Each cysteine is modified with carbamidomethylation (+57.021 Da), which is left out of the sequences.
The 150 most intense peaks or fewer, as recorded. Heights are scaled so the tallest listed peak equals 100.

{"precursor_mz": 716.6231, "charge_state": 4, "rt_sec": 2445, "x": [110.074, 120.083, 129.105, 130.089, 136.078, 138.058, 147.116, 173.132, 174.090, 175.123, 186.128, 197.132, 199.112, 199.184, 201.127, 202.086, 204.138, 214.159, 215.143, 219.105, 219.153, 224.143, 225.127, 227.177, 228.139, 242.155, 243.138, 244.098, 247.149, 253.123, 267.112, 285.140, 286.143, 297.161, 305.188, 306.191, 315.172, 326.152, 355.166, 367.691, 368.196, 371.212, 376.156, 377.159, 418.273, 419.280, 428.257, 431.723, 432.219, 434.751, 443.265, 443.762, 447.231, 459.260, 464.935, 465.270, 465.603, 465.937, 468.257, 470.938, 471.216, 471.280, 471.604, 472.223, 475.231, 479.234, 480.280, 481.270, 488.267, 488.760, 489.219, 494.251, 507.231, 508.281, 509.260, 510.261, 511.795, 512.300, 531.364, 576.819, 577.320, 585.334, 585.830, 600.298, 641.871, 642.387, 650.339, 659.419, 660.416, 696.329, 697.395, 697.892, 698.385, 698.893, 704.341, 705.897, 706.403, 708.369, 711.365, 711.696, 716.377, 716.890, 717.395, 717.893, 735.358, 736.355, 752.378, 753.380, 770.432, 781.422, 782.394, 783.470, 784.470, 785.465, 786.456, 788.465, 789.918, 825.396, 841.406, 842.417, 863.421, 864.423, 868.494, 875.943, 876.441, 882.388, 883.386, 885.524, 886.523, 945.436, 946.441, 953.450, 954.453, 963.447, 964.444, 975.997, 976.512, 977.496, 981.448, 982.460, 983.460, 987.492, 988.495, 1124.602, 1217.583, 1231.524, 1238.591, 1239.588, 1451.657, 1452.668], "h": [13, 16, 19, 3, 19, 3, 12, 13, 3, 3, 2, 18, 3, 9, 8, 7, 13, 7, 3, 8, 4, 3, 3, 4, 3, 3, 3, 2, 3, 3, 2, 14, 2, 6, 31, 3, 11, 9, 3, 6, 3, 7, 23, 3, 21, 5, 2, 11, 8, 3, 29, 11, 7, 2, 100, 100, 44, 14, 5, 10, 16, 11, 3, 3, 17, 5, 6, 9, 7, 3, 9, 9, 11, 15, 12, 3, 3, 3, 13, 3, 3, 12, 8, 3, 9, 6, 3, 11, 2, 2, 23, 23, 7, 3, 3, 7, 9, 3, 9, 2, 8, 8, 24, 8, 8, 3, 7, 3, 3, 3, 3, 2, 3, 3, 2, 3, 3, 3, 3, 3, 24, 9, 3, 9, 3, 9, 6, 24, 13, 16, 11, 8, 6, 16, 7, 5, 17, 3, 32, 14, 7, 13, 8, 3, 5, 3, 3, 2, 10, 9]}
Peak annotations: 110.074: Imm-H; 120.083: Imm-F; 129.105: y1-H2O; 130.089: y1-NH3; 136.078: Imm-Y; 147.116: y1; 186.128: y2-H2O; 201.127: y4-NH3²⁺; 204.138: y2; 305.188: y3; 306.191: y3 M+1; 355.166: b3; 418.273: y4; 419.280: y4 M+1; 428.257: y11³⁺; 434.751: y8-NH3²⁺; 443.265: y8²⁺; 443.762: y8²⁺ M+1; 468.257: b4; 470.938: y12³⁺; 488.760: b8²⁺; 511.795: y9²⁺; 512.300: y9²⁺ M+1; 531.364: y5; 576.819: y10-NH3²⁺; 577.320: y14³⁺; 585.334: y10²⁺; 585.830: y10²⁺ M+1; 641.871: y11²⁺; 642.387: y6-NH3; 659.419: y6; 697.395: y12-NH3²⁺; 697.892: y12-NH3²⁺ M+1; 705.897: y12²⁺; 706.403: y12²⁺ M+1; 770.432: y19³⁺; 788.465: y7; 868.494: y8-NH3; 885.524: y8; 886.523: y8 M+1; 976.512: b8
Peptide call: (ac)-SQPLSRQHGTYRQIFHPEQLITGK
Estimated probability: 99%
Modifications: acetylation on the N-terminus
Monoisotopic mass: 2862.4889 Da
Precursor error: -8.9 ppm
Neutral mass: 2862.463 Da

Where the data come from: Sample organism: Homo sapiens. Fragmented using HCD.